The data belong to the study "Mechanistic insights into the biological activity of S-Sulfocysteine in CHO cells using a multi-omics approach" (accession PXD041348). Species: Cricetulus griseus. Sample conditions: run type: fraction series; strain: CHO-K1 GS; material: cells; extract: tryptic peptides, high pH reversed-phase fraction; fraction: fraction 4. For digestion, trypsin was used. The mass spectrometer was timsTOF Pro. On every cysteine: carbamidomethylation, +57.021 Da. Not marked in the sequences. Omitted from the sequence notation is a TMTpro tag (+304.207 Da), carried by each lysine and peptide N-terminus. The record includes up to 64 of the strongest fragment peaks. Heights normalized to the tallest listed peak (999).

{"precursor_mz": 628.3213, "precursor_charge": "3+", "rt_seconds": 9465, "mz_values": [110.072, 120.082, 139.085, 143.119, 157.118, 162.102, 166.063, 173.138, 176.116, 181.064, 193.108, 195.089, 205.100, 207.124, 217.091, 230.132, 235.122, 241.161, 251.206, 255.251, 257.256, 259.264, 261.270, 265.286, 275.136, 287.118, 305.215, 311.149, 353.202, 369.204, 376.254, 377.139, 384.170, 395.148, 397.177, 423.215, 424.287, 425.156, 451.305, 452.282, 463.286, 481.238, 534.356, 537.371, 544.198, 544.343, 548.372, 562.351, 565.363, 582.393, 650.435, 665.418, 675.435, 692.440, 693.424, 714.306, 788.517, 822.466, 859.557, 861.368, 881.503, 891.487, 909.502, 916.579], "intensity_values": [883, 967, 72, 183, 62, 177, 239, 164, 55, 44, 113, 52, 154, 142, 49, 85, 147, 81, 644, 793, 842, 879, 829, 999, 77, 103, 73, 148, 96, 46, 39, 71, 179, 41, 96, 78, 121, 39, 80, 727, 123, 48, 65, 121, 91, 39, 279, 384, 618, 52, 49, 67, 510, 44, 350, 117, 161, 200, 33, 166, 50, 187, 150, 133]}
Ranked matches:
1) FIQESIFGICPHM (confident, 99%)
Formula: C80[13C]7H132N18[15N]2O22S2
Mass error: -1.1 ppm
Matched intensity: 35%
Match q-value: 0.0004
Measured neutral mass: 1881.942 Da
Residues whose order the peaks leave open: G8-I9, H12-M13
Fragment assignments:
mz,ion
287.12,y2
384.17,y3
544.20,y4
714.31,y6
861.37,y7
452.28,b1
565.36,b2
693.42,b3
822.47,b4
909.50,b5
891.49,b5-H2O
424.29,a1
537.37,a2
665.42,a3
881.50,a5
395.15,int(CPH)
110.07,immonium H
120.08,immonium F
305.22,cleaved tag